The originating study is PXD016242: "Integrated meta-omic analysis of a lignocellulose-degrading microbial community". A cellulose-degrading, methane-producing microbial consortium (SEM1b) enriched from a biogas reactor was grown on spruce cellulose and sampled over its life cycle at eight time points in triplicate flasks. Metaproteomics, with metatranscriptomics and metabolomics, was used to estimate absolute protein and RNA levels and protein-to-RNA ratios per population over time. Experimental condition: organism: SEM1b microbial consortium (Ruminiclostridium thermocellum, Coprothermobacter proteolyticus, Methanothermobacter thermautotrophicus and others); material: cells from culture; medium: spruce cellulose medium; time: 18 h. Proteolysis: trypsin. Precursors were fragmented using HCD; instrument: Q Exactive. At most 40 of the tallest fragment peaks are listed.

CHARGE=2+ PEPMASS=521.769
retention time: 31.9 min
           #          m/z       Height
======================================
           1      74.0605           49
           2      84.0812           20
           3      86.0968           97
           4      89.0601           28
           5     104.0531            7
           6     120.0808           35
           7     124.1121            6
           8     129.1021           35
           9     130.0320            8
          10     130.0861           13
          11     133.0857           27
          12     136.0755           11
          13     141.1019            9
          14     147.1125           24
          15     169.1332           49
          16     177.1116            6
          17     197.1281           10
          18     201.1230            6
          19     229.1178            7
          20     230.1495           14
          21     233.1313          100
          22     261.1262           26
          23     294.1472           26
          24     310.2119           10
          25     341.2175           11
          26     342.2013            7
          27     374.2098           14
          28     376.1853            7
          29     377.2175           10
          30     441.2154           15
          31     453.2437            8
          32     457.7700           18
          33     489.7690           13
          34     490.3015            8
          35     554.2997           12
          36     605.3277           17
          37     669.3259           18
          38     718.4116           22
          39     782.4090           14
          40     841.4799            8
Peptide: M(+15.99)LLDLFM(+15.99)K
Match probability: 99%
Other candidates: n/a
Molecular formula: C47H79N9O13S2
Share of listed intensity explained: 71%
Protein's organism: Acetivibrio thermocellus
Precursor neutral mass: 1041.523 Da
Order not fixed by the main ion series: M1-L2
Peak labels:
147.1125	y1
294.1472	y2
441.2154	y3
554.2997	y4
669.3259	y5
782.4090	y6
261.1262	b2
374.2098	b3
129.1021	y1-H2O
130.0861	y1-NH3
230.1495	y2-CH4SO
377.2175	y3-CH4SO
490.3015	y4-CH4SO
605.3277	y5-CH4SO
718.4116	y6-CH4SO
197.1281	b2-CH4SO
310.2119	b3-CH4SO
233.1313	a2
489.7690	precursor-CH4SO^2
201.1230	int(LD-CO)
229.1178	int(LD)
342.2013	int(LLD)
376.1853	int(DLF)
84.0812	imm(K-NH3)
86.0968	imm(L/I)
104.0531	imm(M)
120.0808	imm(F)